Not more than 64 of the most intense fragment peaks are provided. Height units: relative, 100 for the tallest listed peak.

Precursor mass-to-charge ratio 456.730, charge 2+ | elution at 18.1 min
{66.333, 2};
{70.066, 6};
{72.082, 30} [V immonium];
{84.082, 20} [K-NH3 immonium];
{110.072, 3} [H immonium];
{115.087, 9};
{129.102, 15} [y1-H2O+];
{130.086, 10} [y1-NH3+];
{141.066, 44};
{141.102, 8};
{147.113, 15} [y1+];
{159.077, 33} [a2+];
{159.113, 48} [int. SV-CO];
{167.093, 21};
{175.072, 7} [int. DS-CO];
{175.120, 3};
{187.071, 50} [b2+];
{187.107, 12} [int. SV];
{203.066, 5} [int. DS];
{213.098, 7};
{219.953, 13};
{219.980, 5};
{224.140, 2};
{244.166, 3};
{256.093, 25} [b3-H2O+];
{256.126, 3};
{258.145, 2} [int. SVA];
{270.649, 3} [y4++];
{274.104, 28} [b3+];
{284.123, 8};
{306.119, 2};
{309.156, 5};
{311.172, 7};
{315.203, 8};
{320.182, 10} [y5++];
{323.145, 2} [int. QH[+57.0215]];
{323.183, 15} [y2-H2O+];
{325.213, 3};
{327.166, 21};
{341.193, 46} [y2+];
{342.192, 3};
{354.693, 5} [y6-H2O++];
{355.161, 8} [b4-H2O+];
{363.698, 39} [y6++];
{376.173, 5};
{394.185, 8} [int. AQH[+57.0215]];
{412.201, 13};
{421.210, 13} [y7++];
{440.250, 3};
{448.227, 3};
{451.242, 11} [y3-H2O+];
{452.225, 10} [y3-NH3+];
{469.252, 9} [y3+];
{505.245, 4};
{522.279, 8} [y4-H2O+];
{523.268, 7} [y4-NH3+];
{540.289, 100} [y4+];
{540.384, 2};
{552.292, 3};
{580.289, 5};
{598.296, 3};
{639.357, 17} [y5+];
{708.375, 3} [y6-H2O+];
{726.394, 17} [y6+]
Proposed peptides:
1. ADSVAQH[+57.0215]K	probable
Chemical formula: C37H61N13O14
Theoretical neutral mass: 911.4461 Da
Share of listed intensity explained: 74%
Neutral mass: 911.445 Da

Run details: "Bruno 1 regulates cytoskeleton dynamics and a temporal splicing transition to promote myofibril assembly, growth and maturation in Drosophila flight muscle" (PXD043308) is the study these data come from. The sample was taken from Drosophila melanogaster. Sample conditions: material: flight muscle. Protease for the digest: trypsin. Instrument: Q Exactive HF, HCD.